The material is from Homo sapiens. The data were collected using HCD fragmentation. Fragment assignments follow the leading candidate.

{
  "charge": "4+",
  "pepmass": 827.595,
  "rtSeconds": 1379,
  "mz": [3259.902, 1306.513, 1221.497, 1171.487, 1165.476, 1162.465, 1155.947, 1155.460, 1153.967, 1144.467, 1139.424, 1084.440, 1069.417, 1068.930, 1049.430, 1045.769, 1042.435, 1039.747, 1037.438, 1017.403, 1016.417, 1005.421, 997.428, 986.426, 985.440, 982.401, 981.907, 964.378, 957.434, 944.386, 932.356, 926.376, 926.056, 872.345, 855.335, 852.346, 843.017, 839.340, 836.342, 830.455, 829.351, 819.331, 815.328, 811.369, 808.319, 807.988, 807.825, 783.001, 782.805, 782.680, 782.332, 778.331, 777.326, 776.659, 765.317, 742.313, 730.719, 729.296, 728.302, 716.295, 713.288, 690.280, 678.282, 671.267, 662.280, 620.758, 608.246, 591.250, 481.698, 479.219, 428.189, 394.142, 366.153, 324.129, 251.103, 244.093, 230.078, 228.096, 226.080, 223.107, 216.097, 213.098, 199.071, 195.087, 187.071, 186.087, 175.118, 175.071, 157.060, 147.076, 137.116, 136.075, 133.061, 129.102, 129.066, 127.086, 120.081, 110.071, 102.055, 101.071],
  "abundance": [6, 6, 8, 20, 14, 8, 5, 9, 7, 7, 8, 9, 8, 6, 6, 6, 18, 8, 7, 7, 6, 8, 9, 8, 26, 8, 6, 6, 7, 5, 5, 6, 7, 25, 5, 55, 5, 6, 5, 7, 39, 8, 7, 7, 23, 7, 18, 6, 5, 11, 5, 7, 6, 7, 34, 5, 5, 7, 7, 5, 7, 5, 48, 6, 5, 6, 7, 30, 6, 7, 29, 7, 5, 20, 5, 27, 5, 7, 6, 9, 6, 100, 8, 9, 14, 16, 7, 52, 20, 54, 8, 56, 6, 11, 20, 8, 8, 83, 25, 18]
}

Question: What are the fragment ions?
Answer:
y2+	213.098
y4+	428.189
y5+	591.250
y6+	678.282
y7+	765.317
y8+	852.346
y10+	1037.438
y15++	782.805
y19++	981.907
y21++	1068.930
b2+	175.071
b7+	671.267
b8+	728.302
b9+	815.328
b10+	872.345
b11+	985.440
b12+	1042.435
b13+	1171.487
b21++	1005.421
b25+++	776.659
b26+++	819.331
y2-H2O+	195.087
y3-NH3+	324.129
y9-H2O++	481.698
y18-H2O++	944.386
y20-H2O++	1016.417
b2-H2O+	157.060
b3-H2O+	244.093
b10-NH3+	855.335
b14-H2O++	620.758
b25-H2O++	1155.460
b25-NH3++	1155.947
b28-H2O++	1306.513
a2+	147.076
a11+	957.434
internal GQ	186.087
internal GE	187.071
internal QS	216.097
internal SY-CO	223.107
internal SY	251.103
immonium Q	101.071
immonium E	102.055
immonium H	110.071
immonium F	120.081
immonium Y	136.075
y19++ 13C	982.401

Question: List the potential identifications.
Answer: SSSSGQHGSGLGESSGFGHHESSSGQSSSYSQHG
Confidence: 99%

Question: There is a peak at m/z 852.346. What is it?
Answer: m/z 852.346: y8+, the last 8 residues (SSSYSQHG), charge 1+.

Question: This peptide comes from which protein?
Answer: Hornerin (HRNR, Q86YZ3), residues 1151 to 1184.